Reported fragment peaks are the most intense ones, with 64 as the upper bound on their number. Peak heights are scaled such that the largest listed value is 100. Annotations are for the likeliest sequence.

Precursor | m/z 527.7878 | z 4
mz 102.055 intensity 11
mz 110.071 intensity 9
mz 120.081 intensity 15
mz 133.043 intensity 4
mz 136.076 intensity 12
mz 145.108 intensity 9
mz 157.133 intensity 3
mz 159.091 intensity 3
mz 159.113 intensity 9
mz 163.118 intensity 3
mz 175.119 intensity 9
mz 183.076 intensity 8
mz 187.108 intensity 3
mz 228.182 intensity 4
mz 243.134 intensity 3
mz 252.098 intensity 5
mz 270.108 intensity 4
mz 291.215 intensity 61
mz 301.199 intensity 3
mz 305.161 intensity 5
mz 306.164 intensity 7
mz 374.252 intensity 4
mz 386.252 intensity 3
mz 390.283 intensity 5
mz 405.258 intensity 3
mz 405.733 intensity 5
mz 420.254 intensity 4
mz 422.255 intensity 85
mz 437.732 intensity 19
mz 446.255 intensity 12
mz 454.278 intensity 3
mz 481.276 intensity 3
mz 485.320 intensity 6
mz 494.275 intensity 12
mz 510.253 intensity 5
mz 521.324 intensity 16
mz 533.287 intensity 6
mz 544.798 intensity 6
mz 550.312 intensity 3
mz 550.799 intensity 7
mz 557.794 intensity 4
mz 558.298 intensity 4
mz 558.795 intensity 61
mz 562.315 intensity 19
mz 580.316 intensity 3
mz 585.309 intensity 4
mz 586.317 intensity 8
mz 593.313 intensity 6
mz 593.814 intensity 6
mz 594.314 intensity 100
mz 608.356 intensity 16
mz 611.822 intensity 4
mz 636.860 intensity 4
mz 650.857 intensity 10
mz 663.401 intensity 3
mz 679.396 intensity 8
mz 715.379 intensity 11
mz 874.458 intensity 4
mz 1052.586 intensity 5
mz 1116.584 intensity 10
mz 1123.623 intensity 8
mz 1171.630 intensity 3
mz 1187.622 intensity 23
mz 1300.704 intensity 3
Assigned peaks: 291.215 is y1 +K[+144.1021] | 422.255 is y2 +M | 521.324 is y3 +V | 608.356 is y4 +S | 679.396 is y5 +A | 874.458 is b6 | 437.732 is b6(2+) | 494.275 is b7(2+) +I | 1116.584 is b8 +E | 558.795 is b8(2+) | 1187.622 is b9 +A | 594.314 is b9(2+) | 1300.704 is b10 +I | 650.857 is b10(2+) | 715.379 is b11(2+) +E | 1052.586 is b8-64 | 1123.623 is b9-64 | 585.309 is b9-18(2+) | 159.113 is internal SV-28 | 187.108 is internal SV | 243.134 is internal IE | 102.055 is imm. E | 145.108 is intact tag
Suggested sequence: [+144.1021]-TIRPM[+15.9949]DIEAIEASVMK[+144.1021] (prob. 0.99)
Share of listed intensity explained: 68%; Cleavages seen: 10 of 15; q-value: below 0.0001; Protein: Pyruvate dehydrogenase E1 component subunit beta, mitochondrial (Pdhb, Q9D051); Species: Mus musculus

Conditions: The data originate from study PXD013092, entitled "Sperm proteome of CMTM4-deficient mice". The sample originates from Mus musculus. Sample details: material: sperm; itraq mix: Cmtm4 knockout and wild type. The protease here was trypsin. The peptides were measured on Q Exactive.